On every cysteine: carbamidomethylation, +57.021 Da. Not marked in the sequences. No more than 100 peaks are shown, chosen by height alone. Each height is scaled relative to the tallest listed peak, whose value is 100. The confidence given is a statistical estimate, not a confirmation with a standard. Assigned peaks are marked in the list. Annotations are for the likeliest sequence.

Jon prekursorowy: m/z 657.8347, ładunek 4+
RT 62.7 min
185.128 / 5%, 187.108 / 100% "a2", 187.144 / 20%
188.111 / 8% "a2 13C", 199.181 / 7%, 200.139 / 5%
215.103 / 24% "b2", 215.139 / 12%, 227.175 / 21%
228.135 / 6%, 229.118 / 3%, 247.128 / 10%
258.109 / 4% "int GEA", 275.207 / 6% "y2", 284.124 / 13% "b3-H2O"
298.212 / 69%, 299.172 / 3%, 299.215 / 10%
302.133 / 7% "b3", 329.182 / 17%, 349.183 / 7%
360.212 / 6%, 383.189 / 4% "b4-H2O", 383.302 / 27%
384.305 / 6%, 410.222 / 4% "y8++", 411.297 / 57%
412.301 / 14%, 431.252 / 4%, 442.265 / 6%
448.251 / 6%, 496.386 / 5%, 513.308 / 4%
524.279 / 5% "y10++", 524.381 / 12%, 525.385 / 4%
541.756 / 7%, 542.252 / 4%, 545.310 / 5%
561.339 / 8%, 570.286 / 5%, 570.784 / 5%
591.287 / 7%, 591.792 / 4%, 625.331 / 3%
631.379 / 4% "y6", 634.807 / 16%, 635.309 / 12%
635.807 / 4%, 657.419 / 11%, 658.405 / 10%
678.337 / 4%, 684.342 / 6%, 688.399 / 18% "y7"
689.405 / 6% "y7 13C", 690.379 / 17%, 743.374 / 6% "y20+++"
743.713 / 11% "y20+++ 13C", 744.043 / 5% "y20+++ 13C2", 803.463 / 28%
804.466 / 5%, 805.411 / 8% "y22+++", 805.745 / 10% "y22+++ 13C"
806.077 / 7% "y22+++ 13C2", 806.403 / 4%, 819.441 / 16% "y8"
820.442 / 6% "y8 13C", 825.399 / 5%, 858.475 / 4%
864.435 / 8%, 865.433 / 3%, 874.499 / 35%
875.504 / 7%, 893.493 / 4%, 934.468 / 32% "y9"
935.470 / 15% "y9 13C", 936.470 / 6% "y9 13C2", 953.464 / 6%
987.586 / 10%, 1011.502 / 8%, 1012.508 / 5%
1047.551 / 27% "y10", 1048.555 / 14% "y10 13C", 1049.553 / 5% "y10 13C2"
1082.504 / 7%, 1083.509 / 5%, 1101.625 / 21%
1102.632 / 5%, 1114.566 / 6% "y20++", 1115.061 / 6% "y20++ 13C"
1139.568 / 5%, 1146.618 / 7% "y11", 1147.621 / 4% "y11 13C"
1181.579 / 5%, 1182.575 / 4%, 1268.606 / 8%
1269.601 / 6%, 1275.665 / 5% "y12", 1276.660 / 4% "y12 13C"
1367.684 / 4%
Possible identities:
  DVSVGGRPFYFQEVIDMGGEAVKK: very high
Calculated mass: 2627.3054 Da
Precursor error: +1.6 ppm
Matched intensity: 37%
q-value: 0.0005
From protein: Alpha-amylase (PSYICH_LOCUS12704, A0A9P0GIJ6)
Residues: 223-246
Organism: Psylliodes chrysocephalus
Measured neutral mass: 2627.310 Da
Residues whose order the peaks leave open: D1-V2, G5-Q12, G19-V22
Apparently also in the isolation window: TLNLALELVSSR/2 at m/z 658.38, with 215.139 [b2], 329.182 [b3], 349.183 [y3], 442.265 [b4], 448.251 [y4], 561.339 [y5], 690.379 [y6], 803.463 [y7], 874.499 [y8], 987.586 [y9], 1101.625 [y10]

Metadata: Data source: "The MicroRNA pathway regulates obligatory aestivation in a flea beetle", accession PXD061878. The sample under study is from Psylliodes chrysocephalus. For digestion, trypsin was used. Precursors were fragmented using HCD; instrument: Q Exactive.